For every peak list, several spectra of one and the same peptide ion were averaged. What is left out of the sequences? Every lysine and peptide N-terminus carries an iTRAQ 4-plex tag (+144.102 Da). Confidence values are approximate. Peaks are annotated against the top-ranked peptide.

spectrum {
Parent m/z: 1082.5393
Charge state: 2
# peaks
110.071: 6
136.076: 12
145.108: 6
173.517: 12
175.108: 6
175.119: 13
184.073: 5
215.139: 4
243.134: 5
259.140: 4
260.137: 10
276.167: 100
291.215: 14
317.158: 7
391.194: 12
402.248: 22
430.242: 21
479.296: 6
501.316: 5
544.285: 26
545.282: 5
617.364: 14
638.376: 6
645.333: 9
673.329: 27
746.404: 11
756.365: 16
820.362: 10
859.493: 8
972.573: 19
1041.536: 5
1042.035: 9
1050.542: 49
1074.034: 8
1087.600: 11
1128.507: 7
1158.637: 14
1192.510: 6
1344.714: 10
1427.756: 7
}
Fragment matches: 175.119 y1 +R; 276.167 y2 +T; 391.194 y3 +D; 617.364 y5 +LI; 746.404 y6 +E; 859.493 y7 +L; 972.573 y8 +L; 1087.600 y9 +D; 1158.637 y10 +A; 1344.714 y11 +W; 260.137 b1 +D; 317.158 b2 +G; 430.242 b3 +L; 544.285 b4 +N; 673.329 b5 +E; 820.362 b6 +M(+15.99); 1192.510 b9 +WAD; 259.140 y2-17; 1427.756 y12-64; 756.365 b6-64; 1128.507 b9-64; 402.248 a3; 645.333 a5; 1050.542 precursor-64(2+); 1074.034 precursor-17(2+); 215.139 int LE-28; 243.134 int LE; 145.108 intact tag; 545.282 b4 isotope
Ranked matches:
1. DGLNEM(+15.99)WADLLELIDTR - 99%
Mods: oxidation on M6
Calculated monoisotopic mass: 2163.0640 Da
Share of listed intensity explained: 84%
Cleavages seen: 15 of 16

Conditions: Origin (species): Plasmodium falciparum. Precursor fragmentation: HCD.